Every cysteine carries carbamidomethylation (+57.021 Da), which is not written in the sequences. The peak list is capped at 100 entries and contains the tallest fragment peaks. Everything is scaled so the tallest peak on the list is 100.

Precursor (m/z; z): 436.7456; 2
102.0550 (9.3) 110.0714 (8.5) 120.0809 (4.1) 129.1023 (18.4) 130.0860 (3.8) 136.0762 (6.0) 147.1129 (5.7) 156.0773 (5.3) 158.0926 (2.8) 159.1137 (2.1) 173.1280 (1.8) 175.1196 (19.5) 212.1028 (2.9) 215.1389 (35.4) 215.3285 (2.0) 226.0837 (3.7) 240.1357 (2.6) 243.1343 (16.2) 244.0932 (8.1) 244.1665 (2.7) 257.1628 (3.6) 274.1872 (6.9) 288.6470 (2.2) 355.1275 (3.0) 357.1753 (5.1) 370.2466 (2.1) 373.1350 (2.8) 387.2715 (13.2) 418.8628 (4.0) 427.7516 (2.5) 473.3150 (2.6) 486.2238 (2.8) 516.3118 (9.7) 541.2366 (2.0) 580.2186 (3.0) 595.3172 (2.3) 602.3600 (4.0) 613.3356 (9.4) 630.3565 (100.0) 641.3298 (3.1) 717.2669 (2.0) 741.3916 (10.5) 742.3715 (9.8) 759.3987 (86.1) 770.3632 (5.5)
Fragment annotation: 630.3565: y5; 759.3987: y6; 215.1389: a2; 175.1196: y1; 243.1343: b2; 387.2715: y3; 741.3916: y6-H2O; 742.3715: y6-NH3; 516.3118: y4; 613.3356: y5-NH3; 102.0550: imm. E; 244.0932: int(EN); 274.1872: y2; 357.1753: b3; 226.0837: int(EN-H2O); 257.1628: y2-NH3; 355.1275: int(ENE-H2O); 373.1350: int(ENE); 486.2238: b4; 158.0926: y1-NH3; 370.2466: y3-NH3
Ranked matches:
1. IENEIVR: 0.99
Modified residues: none
Error: +0.4 ppm
Share of listed intensity explained: 78%
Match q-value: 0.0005
Protein: Dihydrolipoyllysine-residue succinyltransferase component of 2-oxoglutarate dehydrogenase complex, mitochondrial (KGD2, P19262)
Location: 354-360
Taxon: Saccharomyces cerevisiae
Precursor neutral mass: 871.477 Da
Peptide ends: one end was not made by the enzyme

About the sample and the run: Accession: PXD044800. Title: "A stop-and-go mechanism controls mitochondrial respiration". The sample originates from Saccharomyces cerevisiae. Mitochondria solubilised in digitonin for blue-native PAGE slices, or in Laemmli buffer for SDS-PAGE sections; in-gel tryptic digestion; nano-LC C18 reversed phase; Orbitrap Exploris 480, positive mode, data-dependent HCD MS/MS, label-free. Recorded for this sample: material: mitochondria. Enzymatic digestion was performed using trypsin. Tandem mass spectra were obtained on Orbitrap Exploris 480.